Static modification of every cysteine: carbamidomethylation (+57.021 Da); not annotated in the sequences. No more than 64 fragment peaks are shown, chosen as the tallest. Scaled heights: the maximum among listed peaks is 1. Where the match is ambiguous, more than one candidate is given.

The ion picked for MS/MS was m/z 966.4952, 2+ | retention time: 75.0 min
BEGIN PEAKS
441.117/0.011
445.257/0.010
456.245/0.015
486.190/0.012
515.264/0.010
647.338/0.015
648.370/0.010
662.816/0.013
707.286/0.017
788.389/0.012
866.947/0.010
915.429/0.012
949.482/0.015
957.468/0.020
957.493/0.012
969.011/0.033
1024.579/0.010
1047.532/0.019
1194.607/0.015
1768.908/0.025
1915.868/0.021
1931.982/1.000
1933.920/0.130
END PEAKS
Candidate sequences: {"YKGLEFFGTIELASGGDK": "60%"}
Fragment assignments:
ion	m/z
y11-H2O^2	515.264
y7	647.338
y13-NH3^2	662.816
p-H2O^2	957.493
y11	1047.532
y12	1194.607
y17	1768.908
p	1931.982

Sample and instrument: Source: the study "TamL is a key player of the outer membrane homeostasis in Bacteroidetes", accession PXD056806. Sample origin: Flavobacterium johnsoniae. Recorded for this sample: medium: CYE medium. Proteolysis was carried out with trypsin. The instrument used was timsTOF Pro.